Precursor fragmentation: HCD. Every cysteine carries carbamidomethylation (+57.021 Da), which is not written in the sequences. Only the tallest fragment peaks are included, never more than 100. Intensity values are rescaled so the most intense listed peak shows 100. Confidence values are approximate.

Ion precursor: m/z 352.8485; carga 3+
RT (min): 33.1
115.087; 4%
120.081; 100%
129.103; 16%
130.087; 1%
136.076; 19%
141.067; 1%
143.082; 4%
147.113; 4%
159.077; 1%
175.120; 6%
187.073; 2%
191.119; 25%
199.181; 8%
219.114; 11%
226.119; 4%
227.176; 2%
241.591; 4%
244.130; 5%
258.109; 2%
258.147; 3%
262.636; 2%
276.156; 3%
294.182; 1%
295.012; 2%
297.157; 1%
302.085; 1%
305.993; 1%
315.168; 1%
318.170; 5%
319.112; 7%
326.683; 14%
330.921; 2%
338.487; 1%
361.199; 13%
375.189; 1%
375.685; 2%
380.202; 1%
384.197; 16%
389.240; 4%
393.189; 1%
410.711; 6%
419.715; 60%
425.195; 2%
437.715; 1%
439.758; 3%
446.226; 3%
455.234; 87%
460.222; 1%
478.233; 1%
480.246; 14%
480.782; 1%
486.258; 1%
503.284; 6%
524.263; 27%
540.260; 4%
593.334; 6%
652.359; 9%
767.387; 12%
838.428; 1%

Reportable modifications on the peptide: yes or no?
The answer is no.

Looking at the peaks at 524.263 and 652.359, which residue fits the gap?
The gap comes to 128.096. The residue that fits is lysine (K), residue mass 128.095.

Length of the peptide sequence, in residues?
It contains 8 residues.

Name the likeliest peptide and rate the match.
FAADKYWR
Reliability: very strong, 99%

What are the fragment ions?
{"AA-CO internal": 115.087, "F immonium": 120.081, "Y immonium": 136.076, "AA internal": 143.082, "AD-CO internal": 159.077, "y1": 175.120, "AD internal": 187.073, "a2": 191.119, "b2": 219.114, "DK internal": 244.130, "AAD internal": 258.109, "y3²⁺": 262.636, "ADK internal": 315.168, "y4-NH3²⁺": 318.170, "y4²⁺": 326.683, "y2": 361.199, "y5-H2O²⁺": 375.189, "y5-NH3²⁺": 375.685, "y5²⁺": 384.197, "y6-H2O²⁺": 410.711, "y6²⁺": 419.715, "y7-H2O²⁺": 446.226, "y7²⁺": 455.234, "ADKY internal": 478.233, "y3": 524.263, "y4": 652.359, "y5": 767.387, "y6": 838.428}

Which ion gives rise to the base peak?
The signal at m/z 120.081 is annotated F immonium: the immonium ion of phenylalanine.

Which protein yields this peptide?
Stromelysin-2 (MMP10, P09238), residues 402 to 409.

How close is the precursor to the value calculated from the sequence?
The theoretical m/z is 352.8469, which gives an error of +4.5 ppm.